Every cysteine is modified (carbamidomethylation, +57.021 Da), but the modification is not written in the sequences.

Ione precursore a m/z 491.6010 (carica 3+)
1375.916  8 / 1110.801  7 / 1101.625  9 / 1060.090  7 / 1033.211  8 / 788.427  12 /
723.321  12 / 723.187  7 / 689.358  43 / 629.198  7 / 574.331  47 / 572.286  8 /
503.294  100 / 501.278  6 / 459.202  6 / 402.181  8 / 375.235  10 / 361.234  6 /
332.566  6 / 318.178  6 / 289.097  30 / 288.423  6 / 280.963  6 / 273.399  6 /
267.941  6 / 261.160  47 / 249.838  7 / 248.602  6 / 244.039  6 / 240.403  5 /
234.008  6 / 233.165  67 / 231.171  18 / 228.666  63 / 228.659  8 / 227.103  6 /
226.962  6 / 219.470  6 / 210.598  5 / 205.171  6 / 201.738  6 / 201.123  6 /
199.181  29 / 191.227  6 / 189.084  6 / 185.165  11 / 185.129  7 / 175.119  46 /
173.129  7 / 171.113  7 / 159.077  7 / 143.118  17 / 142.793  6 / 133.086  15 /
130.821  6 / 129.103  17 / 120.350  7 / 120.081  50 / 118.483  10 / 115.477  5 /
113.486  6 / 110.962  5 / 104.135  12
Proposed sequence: AVCQLLVDAGASLR
Conf.: 0.99
PTMs: only the fixed ones; Molecular formula: C62H109N19O20S; Error: -0.4 ppm; Bonds covered: 9 of 13; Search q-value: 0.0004; Protein: Diacylglycerol kinase iota (Dgki, D3YWQ0); Residues: 994-1007; Taxon: Mus musculus
Fragment matches: 143.118 [a2] | 171.113 [b2] | 175.119 [y1] | 375.235 [y3] | 402.181 [int CQL] | 459.202 [b4] | 503.294 [y5] | 572.286 [b5] | 574.331 [y6] | 689.358 [y7] | 788.427 [y8]

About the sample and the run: The sample is from Mus musculus. Enzyme: trypsin. Tandem mass spectra were obtained on Q Exactive HF. Where isotope peaks gave a fragment's charge, it was converted to its singly charged m/z.